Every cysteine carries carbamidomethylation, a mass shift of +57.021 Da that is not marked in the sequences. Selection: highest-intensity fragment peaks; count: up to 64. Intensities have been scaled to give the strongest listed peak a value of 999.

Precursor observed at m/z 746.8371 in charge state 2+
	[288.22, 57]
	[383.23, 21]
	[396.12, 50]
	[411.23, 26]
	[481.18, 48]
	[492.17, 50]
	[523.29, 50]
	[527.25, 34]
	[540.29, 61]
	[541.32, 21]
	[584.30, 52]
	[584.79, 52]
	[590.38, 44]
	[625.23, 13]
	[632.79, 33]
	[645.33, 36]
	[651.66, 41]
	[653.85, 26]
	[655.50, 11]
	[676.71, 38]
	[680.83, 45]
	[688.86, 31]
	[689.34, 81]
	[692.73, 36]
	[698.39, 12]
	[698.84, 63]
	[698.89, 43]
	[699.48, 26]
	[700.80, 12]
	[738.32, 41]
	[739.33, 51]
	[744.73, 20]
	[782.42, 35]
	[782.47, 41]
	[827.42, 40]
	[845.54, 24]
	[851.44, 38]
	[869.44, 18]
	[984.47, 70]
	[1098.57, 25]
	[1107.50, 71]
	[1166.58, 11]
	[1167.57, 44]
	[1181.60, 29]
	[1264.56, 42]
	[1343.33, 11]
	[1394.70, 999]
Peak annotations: 396.12 = b3, 411.23 = b4-H3PO4, 540.29 = y4, 632.79 = y10++, 689.34 = y11++, 738.32 = p-NH3++, 782.42 = y6, 851.44 = y7-H2O, 869.44 = y7, 984.47 = y8, 1107.50 = b10-H3PO4, 1166.58 = y10-H3PO4, 1264.56 = y10
Peptide candidates:
  DIS(ph)LDSELHDLR: 98%
PTMs: phosphorylation on S3; Formula: C59H98N17O26P; Calculated mass: 1491.6607 Da; Explained intensity: 21%; Protein: Thyroid receptor-interacting protein 11 (TRIP11, Q15643); Species: Homo sapiens

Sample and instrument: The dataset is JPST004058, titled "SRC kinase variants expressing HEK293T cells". Organism(s): Homo sapiens. Protease: trypsin.